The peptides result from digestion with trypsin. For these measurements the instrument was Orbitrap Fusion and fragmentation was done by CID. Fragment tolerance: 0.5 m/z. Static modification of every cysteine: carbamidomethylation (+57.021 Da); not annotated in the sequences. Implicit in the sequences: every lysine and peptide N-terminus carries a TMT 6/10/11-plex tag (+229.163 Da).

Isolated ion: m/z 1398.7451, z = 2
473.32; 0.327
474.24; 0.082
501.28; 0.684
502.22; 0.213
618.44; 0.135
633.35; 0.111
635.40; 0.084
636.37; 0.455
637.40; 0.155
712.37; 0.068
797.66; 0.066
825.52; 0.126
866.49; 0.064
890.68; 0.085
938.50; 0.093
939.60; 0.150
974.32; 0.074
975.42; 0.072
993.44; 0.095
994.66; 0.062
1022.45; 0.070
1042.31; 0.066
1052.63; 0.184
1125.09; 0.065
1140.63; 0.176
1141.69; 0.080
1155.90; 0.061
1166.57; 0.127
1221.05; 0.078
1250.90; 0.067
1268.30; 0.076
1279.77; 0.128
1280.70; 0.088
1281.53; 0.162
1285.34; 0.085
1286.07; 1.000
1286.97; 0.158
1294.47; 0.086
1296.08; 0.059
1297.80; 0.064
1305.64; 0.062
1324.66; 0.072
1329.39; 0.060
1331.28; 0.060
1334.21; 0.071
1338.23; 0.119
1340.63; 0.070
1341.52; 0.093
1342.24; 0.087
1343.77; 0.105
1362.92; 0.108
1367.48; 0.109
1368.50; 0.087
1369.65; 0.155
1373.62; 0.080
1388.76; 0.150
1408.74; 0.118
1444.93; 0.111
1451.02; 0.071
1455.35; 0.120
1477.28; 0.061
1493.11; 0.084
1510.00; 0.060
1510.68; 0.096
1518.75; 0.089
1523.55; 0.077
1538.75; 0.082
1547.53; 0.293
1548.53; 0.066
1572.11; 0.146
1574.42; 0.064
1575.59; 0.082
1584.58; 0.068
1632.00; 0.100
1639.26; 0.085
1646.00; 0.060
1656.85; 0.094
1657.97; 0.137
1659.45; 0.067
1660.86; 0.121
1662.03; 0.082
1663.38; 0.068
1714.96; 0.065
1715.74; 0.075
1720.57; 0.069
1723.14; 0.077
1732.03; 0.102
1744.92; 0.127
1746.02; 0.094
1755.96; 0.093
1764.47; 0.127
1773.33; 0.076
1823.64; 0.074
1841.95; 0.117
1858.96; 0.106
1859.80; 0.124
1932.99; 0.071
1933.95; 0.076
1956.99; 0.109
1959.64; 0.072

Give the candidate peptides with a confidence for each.
* GVDPNLINNLETFFELDYPK, probability 0.99

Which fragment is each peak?
y3+ (636.37), y6+ (993.44), y7+ (1140.63), y9+ (1388.76), y12+ (1744.92), y13+ (1858.96), b3+ (501.28), b5+ (712.37), b6+ (825.52), b7+ (938.50), b8+ (1052.63), b9+ (1166.57), b10+ (1279.77), b11+ (1408.74), b13+ (1656.85), b15+ (1932.99), y3-H2O+ (618.44), y13-NH3+ (1841.95), y2+ or a3+ (473.32), b3+ isotope (502.22), y3+ isotope (637.40), y7+ isotope (1141.69), b10+ isotope (1280.70), y12+ isotope (1746.02), y13+ isotope (1859.80), b15+ isotope (1933.95)

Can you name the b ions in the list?
b3, b5, b6, b7, b8, b9, b10, b11, b13 and b15.

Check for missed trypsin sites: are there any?
None were missed.